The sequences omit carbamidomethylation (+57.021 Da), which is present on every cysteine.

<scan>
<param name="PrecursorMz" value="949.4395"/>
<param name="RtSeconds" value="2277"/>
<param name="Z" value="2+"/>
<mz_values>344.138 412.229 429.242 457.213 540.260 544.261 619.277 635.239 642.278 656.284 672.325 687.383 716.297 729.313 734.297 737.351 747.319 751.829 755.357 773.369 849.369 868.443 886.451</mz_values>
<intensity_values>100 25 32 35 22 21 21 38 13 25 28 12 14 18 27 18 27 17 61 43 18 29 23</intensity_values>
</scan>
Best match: VDEISQTIDSDSFTVQN (confidence 0.90)
Modifications: none
Formula: C79H124N20O34
Bond coverage: 4 of 16
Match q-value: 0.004
Peptide ends: one end was not made by the enzyme
Peak labels:
mz,ion
544.261,b5
672.325,b6
755.357,b7-H2O
773.369,b7
868.443,b8-H2O
886.451,b8

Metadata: Species sampled: Arabidopsis thaliana. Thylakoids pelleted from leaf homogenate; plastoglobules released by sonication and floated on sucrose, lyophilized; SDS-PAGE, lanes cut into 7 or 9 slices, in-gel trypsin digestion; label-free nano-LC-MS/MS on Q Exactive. Digestion: trypsin. Instrument for these spectra: Q Exactive.